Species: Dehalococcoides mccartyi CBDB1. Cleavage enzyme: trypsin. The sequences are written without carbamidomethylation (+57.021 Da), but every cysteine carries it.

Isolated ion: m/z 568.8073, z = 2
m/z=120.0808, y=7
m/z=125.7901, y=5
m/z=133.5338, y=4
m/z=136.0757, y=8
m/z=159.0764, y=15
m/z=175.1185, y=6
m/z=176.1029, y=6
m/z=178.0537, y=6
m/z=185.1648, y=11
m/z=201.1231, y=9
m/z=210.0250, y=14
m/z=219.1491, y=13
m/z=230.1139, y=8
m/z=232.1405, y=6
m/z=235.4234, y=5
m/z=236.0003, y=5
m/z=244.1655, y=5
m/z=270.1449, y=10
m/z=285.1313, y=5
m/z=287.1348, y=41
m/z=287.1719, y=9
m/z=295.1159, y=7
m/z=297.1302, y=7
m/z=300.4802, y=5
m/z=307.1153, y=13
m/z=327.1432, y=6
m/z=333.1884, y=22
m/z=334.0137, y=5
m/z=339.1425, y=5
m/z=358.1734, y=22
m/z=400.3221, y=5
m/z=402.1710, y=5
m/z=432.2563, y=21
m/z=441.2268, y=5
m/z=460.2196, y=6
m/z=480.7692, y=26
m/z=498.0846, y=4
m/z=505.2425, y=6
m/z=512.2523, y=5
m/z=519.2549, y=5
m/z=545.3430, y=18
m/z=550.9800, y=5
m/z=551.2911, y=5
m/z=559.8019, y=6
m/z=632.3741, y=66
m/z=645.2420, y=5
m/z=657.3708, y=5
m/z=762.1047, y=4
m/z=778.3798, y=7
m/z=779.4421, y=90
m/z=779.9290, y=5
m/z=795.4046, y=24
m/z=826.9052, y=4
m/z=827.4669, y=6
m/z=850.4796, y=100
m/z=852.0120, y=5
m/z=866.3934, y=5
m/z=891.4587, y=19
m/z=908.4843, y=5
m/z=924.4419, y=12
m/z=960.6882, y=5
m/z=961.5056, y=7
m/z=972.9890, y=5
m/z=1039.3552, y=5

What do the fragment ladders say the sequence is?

The uncharged mass of the precursor at m/z 568.8073 (2+) is 1135.600 Da.

From a start of water plus a proton (19.018), the y ions read from the C-terminal end:
y1 175.1185: +156.1007 = R
y2 232.1405: +57.0220 = G
y3 333.1884: +101.0479 = T
y4 432.2563: +99.0679 = V
y5 545.3430: +113.0867 = L/I
y6 632.3741: +87.0311 = S
y7 779.4421: +147.0680 = F
y8 850.4796: +71.0375 = A
Mass difference, last y ion to MH+: 286.13 = residues left unassigned

b-ion series, N-terminus onward, starting at 1.007 (a proton):
b2 159.0764: +158.0691 = tentatively A + S, or G + T, order unknown
b3 287.1348: +128.0584 = Q
b4 358.1734: +71.0386 = A
b5 505.2425: +147.0691 = F

Reading, N- to C-terminus: {158.0691}QAFSLVTGR (unresolved stretches are given as masses). I and L are not distinguished.

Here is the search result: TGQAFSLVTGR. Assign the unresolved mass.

- TG: calculated 158.069, observed 158.0691
Calculated mass 1135.599 Da; observed 1135.600 Da.

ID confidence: almost certain
Marked peaks: 850.4796 [y8], 779.4421 [y7], 632.3741 [y6], 287.1348 [b3], 480.7692 [y9-H2O++], 333.1884 [y3], 358.1734 [b4], 432.2563 [y4], 545.3430 [y5], 159.0764 [b2], 201.1231 [SL internal], 120.0808 [F immonium], 961.5056 [y9-NH3], 232.1405 [y2], 505.2425 [b5], 175.1185 [y1], 559.8019 [precursor-H2O++]